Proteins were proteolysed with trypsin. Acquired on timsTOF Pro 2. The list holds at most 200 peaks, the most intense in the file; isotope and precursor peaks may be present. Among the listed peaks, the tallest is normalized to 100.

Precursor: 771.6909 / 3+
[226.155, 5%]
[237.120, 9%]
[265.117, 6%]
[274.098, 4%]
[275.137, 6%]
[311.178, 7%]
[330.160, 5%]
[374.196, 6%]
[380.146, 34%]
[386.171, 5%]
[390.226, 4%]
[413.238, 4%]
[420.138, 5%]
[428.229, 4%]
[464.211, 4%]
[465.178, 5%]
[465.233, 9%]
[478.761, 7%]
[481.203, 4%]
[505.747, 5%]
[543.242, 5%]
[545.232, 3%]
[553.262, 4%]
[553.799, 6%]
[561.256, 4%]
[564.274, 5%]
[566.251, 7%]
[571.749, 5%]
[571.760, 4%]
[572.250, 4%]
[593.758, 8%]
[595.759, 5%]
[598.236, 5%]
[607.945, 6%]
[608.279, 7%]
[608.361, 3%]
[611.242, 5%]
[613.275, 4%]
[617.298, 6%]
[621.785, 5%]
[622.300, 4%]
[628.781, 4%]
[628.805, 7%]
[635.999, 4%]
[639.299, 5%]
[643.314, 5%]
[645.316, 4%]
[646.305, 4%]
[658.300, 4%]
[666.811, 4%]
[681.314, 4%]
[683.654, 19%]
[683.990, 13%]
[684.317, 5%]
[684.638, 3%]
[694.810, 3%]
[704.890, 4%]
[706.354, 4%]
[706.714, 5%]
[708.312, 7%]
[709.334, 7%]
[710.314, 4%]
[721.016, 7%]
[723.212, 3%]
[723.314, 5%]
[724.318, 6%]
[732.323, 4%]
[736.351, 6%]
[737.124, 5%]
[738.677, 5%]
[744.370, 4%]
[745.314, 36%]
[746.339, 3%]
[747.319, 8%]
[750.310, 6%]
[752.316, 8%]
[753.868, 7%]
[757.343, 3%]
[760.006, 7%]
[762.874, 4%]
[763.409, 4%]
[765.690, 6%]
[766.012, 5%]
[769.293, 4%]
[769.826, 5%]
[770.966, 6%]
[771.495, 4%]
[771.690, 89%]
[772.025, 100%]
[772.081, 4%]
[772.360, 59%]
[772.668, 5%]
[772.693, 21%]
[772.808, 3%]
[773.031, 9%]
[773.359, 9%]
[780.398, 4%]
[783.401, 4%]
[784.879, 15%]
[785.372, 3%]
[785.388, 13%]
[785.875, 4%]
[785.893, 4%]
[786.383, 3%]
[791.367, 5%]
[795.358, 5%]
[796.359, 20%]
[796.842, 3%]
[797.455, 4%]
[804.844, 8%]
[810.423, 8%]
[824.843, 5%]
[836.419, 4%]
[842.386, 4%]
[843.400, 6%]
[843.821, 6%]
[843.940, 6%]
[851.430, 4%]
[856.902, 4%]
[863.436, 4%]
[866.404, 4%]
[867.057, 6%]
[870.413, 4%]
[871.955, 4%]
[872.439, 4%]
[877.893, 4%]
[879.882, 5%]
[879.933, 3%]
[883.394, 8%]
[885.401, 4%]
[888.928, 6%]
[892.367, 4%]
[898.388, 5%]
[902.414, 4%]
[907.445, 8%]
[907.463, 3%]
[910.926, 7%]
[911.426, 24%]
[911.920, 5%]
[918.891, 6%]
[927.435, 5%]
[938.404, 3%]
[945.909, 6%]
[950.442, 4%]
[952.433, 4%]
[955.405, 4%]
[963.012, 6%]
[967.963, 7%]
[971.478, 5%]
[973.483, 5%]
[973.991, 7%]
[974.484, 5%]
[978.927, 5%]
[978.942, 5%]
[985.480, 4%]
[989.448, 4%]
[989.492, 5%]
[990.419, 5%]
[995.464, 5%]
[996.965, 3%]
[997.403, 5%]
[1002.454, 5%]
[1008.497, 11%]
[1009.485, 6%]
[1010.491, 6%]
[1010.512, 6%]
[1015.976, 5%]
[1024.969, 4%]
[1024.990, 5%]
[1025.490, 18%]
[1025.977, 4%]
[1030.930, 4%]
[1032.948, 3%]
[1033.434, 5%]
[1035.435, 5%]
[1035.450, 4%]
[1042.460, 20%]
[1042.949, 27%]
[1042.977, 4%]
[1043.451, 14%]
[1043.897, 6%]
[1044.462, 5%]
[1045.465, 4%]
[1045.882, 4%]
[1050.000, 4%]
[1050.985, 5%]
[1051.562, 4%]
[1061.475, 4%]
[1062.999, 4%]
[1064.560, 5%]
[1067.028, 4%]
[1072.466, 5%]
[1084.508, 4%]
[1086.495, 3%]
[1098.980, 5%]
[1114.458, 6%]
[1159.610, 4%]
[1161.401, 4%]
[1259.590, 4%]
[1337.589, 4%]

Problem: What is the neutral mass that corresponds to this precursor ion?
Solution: In daltons, 2312.051, from (m/z − 1.00728) × 3.

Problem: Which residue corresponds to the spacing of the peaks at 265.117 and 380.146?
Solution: A difference of 115.029 is observed; it matches aspartate (D), residue mass 115.027.

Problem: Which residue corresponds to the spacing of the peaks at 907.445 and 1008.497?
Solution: The spacing of 101.052 matches threonine (T), whose residue mass is 101.048.

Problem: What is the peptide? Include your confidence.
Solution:
1) TYDLHDPKDGYTGENSPLYK [almost certain]

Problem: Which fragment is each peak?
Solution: y8 907.45; y9 1008.50; y13++ 736.35; y14++ 784.88; y15++ 842.39; y16++ 910.93; y17+++ 645.32; y18++ 1024.99; y18+++ 683.65; b2 265.12; b3 380.15; b6 745.31; b9++ 543.24; b10++ 571.75; b13++ 732.32; b14++ 796.84; b17++ 945.91; b18++ 1002.45; y16-NH3++ 902.41; y18-H2O++ 1015.98; b8-H2O 952.43; b12-H2O++ 694.81; b13-H2O++ 723.31; a2 237.12; prec-H2O+++ 765.69; prec-NH3+++ 766.01; prec+++ 771.69; KDGY internal 464.21; DLHD internal 481.20; b10++ M+1 572.25; y18+++ M+1 683.99; prec+++ M+1 772.03; prec+++ M+2 772.36; prec+++ M+3 772.69